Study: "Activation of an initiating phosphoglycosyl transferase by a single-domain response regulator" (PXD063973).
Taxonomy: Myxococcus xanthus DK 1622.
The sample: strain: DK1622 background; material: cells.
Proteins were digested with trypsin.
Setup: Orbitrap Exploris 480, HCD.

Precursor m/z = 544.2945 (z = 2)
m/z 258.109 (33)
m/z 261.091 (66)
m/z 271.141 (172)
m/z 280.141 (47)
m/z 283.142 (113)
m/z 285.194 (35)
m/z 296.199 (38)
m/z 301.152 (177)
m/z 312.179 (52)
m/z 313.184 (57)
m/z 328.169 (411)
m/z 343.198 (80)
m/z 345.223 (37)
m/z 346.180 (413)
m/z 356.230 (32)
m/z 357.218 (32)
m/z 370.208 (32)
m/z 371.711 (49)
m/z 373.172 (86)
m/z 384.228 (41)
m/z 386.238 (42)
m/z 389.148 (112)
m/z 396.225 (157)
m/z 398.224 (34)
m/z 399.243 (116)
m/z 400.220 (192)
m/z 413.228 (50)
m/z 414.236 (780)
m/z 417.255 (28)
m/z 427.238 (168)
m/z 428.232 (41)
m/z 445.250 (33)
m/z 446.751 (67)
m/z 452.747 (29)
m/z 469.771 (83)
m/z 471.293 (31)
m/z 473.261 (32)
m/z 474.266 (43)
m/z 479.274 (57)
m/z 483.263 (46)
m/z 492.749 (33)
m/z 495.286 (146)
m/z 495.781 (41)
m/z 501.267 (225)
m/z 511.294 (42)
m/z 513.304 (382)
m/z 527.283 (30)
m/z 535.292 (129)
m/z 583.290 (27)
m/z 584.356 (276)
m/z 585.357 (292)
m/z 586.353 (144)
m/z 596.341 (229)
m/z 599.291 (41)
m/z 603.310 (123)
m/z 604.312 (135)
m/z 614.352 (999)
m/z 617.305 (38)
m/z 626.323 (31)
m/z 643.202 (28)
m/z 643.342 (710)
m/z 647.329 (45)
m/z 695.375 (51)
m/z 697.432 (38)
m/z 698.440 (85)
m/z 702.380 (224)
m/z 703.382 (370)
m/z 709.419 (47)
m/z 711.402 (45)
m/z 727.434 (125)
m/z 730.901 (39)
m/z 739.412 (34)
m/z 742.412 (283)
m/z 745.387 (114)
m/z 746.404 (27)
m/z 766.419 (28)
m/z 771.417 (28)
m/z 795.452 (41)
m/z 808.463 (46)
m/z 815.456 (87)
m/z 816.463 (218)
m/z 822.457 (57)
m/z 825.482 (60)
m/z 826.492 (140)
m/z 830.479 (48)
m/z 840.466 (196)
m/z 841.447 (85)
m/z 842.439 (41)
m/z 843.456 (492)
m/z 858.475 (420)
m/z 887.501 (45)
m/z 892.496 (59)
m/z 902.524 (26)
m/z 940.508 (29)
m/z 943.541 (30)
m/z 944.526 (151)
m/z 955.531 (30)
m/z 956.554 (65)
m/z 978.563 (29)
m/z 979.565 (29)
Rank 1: MLTVGDKIPN
Confidence: 0.99
Close rivals: none in contention
Matched intensity: 43%; Bonds covered: 8 of 9; Protein match: Alkyl hydroperoxide reductase C (ahpC, Q1DC07); Location: 1-10; Organism: Myxococcus xanthus; Cleavage: one end was not made by the enzyme; Order taken from the database: G5-D6
Ion assignments: internal GDKI at 414.24, y6 at 643.34, y8 at 843.46, b8 at 858.48, b3 at 346.18, b3-H2O at 328.17, y7 at 742.41, b8-H2O at 840.47, internal VGDK at 400.22, internal GDK at 301.15, b4-H2O at 427.24, precursor-H2O²⁺ at 535.29, b7 at 745.39, internal TVGD at 373.17, b8-NH3 at 841.45, y9-H2O²⁺ at 469.77, y3 at 343.20, y9 at 956.55, y8-H2O²⁺ at 413.23, y7²⁺ at 371.71, a8 at 830.48, b6-H2O at 599.29, b6 at 617.31, b4 at 445.25, y4 at 471.29, y6-NH3 at 626.32, b9 at 955.53, a4 at 417.26